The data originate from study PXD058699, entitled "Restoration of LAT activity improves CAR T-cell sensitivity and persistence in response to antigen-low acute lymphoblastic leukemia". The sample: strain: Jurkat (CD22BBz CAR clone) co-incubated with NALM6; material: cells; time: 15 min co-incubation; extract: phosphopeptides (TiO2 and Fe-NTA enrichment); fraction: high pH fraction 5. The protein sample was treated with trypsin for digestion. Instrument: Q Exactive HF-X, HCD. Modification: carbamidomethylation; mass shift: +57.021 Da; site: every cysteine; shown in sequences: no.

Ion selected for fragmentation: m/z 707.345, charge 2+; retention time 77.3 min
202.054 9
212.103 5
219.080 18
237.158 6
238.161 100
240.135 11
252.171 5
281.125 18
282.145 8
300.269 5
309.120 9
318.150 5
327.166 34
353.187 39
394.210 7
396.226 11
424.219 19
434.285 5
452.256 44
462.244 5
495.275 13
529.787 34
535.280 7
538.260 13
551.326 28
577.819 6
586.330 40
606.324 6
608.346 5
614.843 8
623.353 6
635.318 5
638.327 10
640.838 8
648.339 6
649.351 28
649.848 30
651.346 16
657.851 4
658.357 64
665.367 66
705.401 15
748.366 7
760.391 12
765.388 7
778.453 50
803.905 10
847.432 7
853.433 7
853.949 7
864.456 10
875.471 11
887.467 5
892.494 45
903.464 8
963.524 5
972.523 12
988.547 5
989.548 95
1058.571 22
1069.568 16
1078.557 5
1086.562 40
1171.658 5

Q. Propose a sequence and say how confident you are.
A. {"SGIS[+79.9663]PNLNVVDGR[+6.0201]": "99%"}

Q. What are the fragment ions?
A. 238.16 [y2+], 353.19 [y3+], 452.26 [y4+], 551.33 [y5+], 665.37 [y6+], 778.45 [y7+], 892.49 [y8+], 989.55 [y9+], 495.28 [y9++], 635.32 [y11++], 648.34 [y6-NH3+], 875.47 [y8-NH3+], 972.52 [y9-NH3+], 1058.57 [y10-H3PO4+], 529.79 [y10-H3PO4++], 1171.66 [y11-H3PO4+], 586.33 [y11-H3PO4++], 614.84 [y12-H3PO4++], 240.14 [b3-H2O+], 327.17 [b4-H3PO4+], 424.22 [b5-H3PO4+], 538.26 [b6-H3PO4+], 651.35 [b7-H3PO4+], 765.39 [b8-H3PO4+], 864.46 [b9-H3PO4+], 963.52 [b10-H3PO4+], 1078.56 [b11-H3PO4+], 658.36 [prec-H3PO4++], 212.10 [internal PN]